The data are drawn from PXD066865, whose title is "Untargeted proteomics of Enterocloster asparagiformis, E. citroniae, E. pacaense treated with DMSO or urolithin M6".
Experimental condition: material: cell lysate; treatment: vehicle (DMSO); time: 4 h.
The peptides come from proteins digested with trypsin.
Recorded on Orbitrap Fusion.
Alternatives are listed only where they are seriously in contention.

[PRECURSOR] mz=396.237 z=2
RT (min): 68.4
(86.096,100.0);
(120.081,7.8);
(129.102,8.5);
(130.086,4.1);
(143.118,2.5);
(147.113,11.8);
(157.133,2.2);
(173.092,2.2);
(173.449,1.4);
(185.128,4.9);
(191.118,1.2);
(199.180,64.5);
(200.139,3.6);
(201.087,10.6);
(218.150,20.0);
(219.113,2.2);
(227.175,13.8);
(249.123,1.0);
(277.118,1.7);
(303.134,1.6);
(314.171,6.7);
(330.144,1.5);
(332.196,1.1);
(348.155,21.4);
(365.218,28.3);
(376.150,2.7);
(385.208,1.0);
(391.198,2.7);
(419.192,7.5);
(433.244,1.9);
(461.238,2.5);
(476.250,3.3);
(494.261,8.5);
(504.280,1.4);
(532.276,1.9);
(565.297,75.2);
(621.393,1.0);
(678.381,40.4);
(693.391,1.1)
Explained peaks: 147.113 -> y1+, 218.150 -> y2+, 365.218 -> y3+, 494.261 -> y4+, 565.297 -> y5+, 678.381 -> y6+, 227.175 -> b2+, 129.102 -> y1-H2O+, 130.086 -> y1-NH3+, 200.139 -> y2-H2O+, 476.250 -> y4-H2O+, 199.180 -> a2+, 157.133 -> internal LA-CO, 173.092 -> internal AE-CO, 185.128 -> internal LA, 191.118 -> internal FA-CO, 201.087 -> internal AE, 219.113 -> internal FA, 249.123 -> internal EF-CO, 277.118 -> internal EF, 314.171 -> internal LAE, 330.144 -> internal AEF-H2O, 348.155 -> internal AEF, 419.192 -> internal AEFA, 461.238 -> internal LAEF, 86.096 -> Imm-L/I, 120.081 -> Imm-F
Putative peptide: ILAEFAK
Confidence: 99%
Modifications: none | Calculated monoisotopic mass: 790.4589 Da | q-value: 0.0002